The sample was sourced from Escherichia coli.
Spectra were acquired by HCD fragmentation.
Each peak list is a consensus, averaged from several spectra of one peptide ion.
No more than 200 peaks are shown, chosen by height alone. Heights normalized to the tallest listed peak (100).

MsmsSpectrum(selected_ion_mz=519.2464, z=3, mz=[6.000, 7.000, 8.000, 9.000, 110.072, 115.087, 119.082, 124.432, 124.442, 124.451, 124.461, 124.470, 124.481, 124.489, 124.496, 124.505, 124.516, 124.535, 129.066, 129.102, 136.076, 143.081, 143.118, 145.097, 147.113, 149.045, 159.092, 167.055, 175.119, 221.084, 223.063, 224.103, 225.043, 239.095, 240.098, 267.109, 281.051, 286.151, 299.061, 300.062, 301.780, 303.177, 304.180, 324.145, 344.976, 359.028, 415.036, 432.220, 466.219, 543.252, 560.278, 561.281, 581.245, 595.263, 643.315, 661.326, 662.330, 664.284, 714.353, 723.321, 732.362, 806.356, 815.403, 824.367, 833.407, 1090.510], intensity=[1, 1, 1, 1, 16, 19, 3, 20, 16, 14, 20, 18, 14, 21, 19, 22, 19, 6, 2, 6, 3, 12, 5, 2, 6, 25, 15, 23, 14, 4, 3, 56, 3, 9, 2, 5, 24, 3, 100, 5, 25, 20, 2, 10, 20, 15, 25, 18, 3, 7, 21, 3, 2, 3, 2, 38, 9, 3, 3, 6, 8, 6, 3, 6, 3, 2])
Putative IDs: {"AAWHEQTATQEQR": 0.99}
Modified residues: none
Formula: C65H98N22O23
Calculated mass: 1554.7175 Da
Intensity explained: 30%
Protein: Uncharacterized protein YchO (ychO, P39165)
Residues whose order the peaks leave open: W3-H4
Interpreted peaks:
mz,ion
110.07,imm. H
115.09,a(2)
143.08,b(2)
159.09,imm. W
175.12,y(1)
286.15,y(2)-NH3
303.18,y(2)
304.18,y(2) 13C
432.22,y(3)
466.22,b(4)
543.25,y(4)-NH3
560.28,y(4)
561.28,y(4) 13C
581.25,int(WHEQ)
595.26,b(5)
643.32,y(5)-H2O
661.33,y(5)
662.33,y(5) 13C
714.35,y(6)-H2O
723.32,b(6)
732.36,y(6)
806.36,b(7)-H2O
815.40,y(7)-H2O
824.37,b(7)
833.41,y(7)
1090.51,y(9)